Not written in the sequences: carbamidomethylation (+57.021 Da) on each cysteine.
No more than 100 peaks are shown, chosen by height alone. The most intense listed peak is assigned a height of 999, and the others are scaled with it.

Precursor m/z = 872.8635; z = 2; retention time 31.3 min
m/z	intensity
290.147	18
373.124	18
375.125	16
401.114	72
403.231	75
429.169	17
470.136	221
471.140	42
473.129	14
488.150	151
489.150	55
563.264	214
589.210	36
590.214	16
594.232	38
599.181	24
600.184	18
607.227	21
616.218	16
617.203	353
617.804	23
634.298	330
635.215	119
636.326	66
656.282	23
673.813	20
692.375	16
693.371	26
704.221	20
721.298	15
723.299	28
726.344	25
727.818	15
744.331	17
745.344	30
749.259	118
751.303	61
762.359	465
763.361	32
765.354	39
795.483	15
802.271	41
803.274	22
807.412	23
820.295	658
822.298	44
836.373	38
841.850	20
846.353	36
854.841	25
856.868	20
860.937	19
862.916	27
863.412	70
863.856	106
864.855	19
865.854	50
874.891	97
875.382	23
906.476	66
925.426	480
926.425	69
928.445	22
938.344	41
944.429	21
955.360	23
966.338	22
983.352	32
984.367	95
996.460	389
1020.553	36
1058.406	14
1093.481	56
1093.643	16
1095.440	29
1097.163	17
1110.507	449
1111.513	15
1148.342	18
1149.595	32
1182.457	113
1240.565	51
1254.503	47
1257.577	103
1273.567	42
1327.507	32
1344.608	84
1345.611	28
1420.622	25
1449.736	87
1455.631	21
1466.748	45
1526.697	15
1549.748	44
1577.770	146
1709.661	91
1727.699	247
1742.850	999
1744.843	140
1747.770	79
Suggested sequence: CEQ(-17.03)SFNAYQACLDR
Est. probability: 0.70
Labelled peaks: y_2 +DR (290.147); y_3 +L (403.231); y_4 +C (563.264); y_5 +A (634.298); y_6 +Q (762.359); y_7 +Y (925.426); y_8 +A (996.460); y_9 +N (1110.507); y_10 +F (1257.577); y_11 +S (1344.608); y_12 +Q(-17.03) (1455.631); b_3 +CEQ(-17.03) (401.114); b_4 +S (488.150); b_5 +F (635.215); b_6 +N (749.259); b_7 +A (820.295); b_8 +Y (983.352); b_10 +QA (1182.457); y_9-NH3 (1093.481); b_4-H2O (470.136); b_5-H2O (617.203); b_8-NH3 (966.338); a_3 (373.124); a_8 (955.360); prec-H2O^2 (863.856); b_4-H2O iso1 (471.140); b_4 iso1 (489.150); y_6 iso1 (763.361); y_7 iso1 (926.425); y_9 iso1 (1111.513); y_11 iso1 (1345.611)

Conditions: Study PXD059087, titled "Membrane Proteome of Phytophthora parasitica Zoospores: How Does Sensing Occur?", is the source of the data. Biological source: Phytophthora nicotianae. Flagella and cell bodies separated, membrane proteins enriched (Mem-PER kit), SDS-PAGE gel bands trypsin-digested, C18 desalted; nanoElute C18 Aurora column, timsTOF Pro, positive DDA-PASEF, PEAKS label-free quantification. Sample details: material: zoospore flagella membrane fraction; time: zoospore stage; medium: V8 liquid medium, then 2% water agar for 7 days, zoospores released in water; extract: membrane-enriched (Mem-PER), SDS-PAGE gel band in-gel tryptic digest. Enzyme: trypsin. Note that the instrument was timsTOF Pro.